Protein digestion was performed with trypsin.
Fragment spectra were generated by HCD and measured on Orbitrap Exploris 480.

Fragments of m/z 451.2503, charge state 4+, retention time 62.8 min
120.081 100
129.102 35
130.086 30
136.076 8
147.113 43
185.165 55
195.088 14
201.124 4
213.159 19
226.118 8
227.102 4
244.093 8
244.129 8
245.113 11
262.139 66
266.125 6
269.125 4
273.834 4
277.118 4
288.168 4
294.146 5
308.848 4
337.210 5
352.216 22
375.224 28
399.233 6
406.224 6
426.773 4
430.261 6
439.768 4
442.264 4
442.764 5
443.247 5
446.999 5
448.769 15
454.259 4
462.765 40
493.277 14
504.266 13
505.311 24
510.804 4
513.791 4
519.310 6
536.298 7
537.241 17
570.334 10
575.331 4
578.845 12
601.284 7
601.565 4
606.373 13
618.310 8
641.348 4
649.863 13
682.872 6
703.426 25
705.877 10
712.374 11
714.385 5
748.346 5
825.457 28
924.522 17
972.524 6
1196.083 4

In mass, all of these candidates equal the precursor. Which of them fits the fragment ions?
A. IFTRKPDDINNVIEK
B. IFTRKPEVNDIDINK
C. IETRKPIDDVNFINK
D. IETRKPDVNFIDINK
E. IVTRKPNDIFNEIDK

IVTRKPNDIFNEIDK, choice E.

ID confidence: 99%
Identified fragments: 147.113 (y1) | 262.139 (y2) | 375.224 (y3) | 504.266 (y4) | 618.310 (y5) | 213.159 (b2) | 924.522 (b8) | 462.765 (b8++) | 308.848 (b8+++) | 519.310 (b9++) | 649.863 (b11++) | 714.385 (b12++) | 129.102 (y1-H2O) | 130.086 (y1-NH3) | 244.129 (y2-H2O) | 245.113 (y2-NH3) | 601.284 (y5-NH3) | 748.346 (y6-NH3) | 454.259 (b8-NH3++) | 641.348 (b11-NH3++) | 705.877 (b12-NH3++) | 185.165 (a2) | 446.999 (precursor-NH3++++) | 201.124 (internal VT) | 244.093 (internal NE) | 120.081 (F immonium)